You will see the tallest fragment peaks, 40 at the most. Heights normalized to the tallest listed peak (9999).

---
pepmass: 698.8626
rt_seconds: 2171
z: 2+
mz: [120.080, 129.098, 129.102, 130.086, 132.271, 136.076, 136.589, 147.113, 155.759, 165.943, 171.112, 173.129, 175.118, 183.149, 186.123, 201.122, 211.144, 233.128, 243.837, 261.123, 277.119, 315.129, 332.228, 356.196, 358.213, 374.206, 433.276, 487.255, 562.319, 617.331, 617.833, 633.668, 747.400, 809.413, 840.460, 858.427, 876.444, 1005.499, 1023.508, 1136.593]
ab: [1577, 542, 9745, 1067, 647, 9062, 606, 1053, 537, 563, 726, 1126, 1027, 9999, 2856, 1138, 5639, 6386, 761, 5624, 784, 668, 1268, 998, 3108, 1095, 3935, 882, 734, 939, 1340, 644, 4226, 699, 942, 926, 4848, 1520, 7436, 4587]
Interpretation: YPLFEGQETGKK
Posterior probability: 0.99
PTMs: none
Precursor mass error: +5.2 ppm
Explained intensity: 90%
From protein: Glycine--tRNA ligase (Gars1, Q9CZD3)
Position in protein: 713-724
Taxon: Mus musculus
Neutral mass: 1395.711 Da
Order taken from the database: G6-Q7, G10-K11
Peaks accounted for: 120.08 (imm F), 129.10 (y(1)-H2O), 130.09 (y(1)-NH3), 136.08 (imm Y), 147.11 (y(1)), 183.15 (PL-CO internal), 186.12 (GK internal), 211.14 (PL internal), 233.13 (a(2)), 261.12 (b(2)), 277.12 (FE internal), 315.13 (EGQ internal), 332.23 (y(3)), 356.20 (b(3)-H2O), 358.21 (PLF internal), 374.21 (b(3)), 433.28 (y(4)), 487.26 (PLFE internal), 562.32 (y(5)), 617.33 (y(11)++), 617.83 (y(11)++ isotope), 747.40 (y(7)), 858.43 (y(8)-H2O), 876.44 (y(8)), 1005.50 (y(9)-H2O), 1023.51 (y(9)), 1136.59 (y(10))

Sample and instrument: Species of origin: Mus musculus. The sample: strain: Neuro-2a; material: cell lysate pulldown; genotype: GFP-ataxin-1[85Q] expression; treatment: arsenite; dose: 300 uM; time: 1 h arsenite after 24 h transfection; extract: GFP-trap pulldown. Protease for the digest: trypsin. The experiment used Q Exactive as its mass spectrometer.